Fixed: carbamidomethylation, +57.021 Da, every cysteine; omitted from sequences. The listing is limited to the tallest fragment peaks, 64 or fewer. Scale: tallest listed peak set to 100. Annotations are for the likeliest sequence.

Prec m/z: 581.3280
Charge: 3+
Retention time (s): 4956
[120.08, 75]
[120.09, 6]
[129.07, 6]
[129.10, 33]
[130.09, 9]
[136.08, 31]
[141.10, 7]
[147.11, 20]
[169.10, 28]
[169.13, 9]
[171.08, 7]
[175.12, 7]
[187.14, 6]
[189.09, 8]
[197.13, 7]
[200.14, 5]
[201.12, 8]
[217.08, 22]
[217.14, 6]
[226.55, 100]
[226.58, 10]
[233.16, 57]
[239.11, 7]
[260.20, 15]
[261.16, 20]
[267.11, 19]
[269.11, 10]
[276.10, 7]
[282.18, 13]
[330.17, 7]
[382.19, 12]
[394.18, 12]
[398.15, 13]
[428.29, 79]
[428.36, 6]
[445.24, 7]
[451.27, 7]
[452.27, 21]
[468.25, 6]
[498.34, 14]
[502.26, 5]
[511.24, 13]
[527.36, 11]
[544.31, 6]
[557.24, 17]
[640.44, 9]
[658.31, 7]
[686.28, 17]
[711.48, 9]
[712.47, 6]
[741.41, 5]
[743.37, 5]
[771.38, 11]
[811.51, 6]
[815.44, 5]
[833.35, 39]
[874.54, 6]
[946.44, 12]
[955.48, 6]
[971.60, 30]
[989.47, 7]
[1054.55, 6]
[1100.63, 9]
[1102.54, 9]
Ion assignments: {"y4": 428.29, "imm(F)": 120.08, "a2": 233.16, "y1-H2O": 129.10, "imm(Y)": 136.08, "y9": 971.60, "int. PA": 169.10, "y1": 147.11, "b2": 261.16, "int. HE": 267.11, "y2": 260.20, "int. LMHE": 511.24, "int. PAI": 282.18, "int. MHE": 398.15, "int. LMH": 382.19, "y5": 527.36, "b6": 771.38, "int. MH": 269.11, "y7": 711.48, "y10": 1100.63, "b9": 1102.54, "y6": 640.44, "int. VP-CO": 169.13, "y1-NH3": 130.09, "int. HE-CO": 239.11, "int. VP": 197.13, "int. PA-CO": 141.10, "int. PYALV": 544.31, "y8": 874.54, "y13++": 741.41}
Putative peptide: IFLMHEPYALVPAIK
Probability: 0.99
Also possible: none in contention
Modifications: none | Elemental formula: C85H132N18O19S | Theoretical neutral mass: 1740.9637 Da | Intensity explained: 58% | Backbone bonds with an ion: 10 of 14 | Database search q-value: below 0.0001 | Protein match: Phosphoesterase (Ferpe_0607, H9UB44) | Location: 102-116 | Taxon: Fervidobacterium pennivorans | Measured neutral mass: 1740.962 Da | Order not shown by the fragments: I1-F2, L3-H5, P12-A13

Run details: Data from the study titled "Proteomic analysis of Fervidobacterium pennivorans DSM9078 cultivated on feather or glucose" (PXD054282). In terms of species, the sample is from Fervidobacterium pennivorans DSM 9078. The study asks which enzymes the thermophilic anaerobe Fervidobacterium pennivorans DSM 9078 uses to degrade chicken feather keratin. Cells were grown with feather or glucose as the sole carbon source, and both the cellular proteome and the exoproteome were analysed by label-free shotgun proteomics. Sample conditions: strain: DSM 9078; genome: CP003260. Digested with trypsin. Instrument of acquisition: Orbitrap Exploris 480.